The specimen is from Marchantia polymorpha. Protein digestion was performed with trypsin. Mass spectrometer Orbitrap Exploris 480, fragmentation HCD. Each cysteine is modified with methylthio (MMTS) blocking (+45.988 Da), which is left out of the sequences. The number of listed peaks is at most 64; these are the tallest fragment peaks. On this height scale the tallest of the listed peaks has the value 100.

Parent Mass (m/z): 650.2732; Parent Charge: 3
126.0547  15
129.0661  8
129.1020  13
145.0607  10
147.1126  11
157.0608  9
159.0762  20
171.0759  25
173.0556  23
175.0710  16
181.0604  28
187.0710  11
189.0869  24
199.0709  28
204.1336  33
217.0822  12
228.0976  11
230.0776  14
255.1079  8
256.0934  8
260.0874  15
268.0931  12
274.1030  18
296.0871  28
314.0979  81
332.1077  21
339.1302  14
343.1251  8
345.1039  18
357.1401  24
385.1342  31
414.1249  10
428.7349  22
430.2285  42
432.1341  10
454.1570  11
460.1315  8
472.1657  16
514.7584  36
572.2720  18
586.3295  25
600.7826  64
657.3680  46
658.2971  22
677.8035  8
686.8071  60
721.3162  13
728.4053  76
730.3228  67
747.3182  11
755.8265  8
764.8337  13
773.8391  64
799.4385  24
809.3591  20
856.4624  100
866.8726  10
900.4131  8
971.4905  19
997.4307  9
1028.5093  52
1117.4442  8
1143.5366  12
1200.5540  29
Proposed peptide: ESDASSGDGDGDGAAARPEGK (0.99)
Formula: C74H117N25O37 | Theoretical neutral mass: 1947.8042 Da | Precursor error: -3.3 ppm | Share of listed intensity explained: 83% | Cleavages seen: 18 of 20 | Observed mass: 1947.798 Da
Fragment annotation: 856.4624 y9, 314.0979 b3-H2O, 728.4053 y7, 730.3228 y16(2+), 600.7826 y13(2+), 773.8391 y17(2+), 686.8071 y15(2+), 1028.5093 y11, 657.3680 y6, 430.2285 y4, 514.7584 y11(2+), 204.1336 y2, 385.1342 b4-H2O, 1200.5540 y13, 199.0709 b2-H2O, 586.3295 y5, 799.4385 y8, 189.0869 a2, 173.0556 GD internal, 658.2971 y14(2+), 428.7349 y9(2+), 332.1077 b3, 159.0762 AS internal, 809.3591 y18(2+), 971.4905 y10, 274.1030 SDA internal, 572.2720 y12(2+), 345.1039 GDGD internal, 472.1657 b5-H2O, 175.0710 SS internal, 260.0874 SGD internal, 230.0776 GDG internal, 129.1020 y1-H2O, 721.3162 y16-H2O(2+), 764.8337 y17-H2O(2+), 217.0822 b2, 1143.5366 y12, 187.0710 DA internal, 147.1126 y1, 145.0607 SG internal, 866.8726 y19(2+), 157.0608 SS-H2O internal, 129.0661 GA internal, 677.8035 y15-H2O(2+), 256.0934 SDA-H2O internal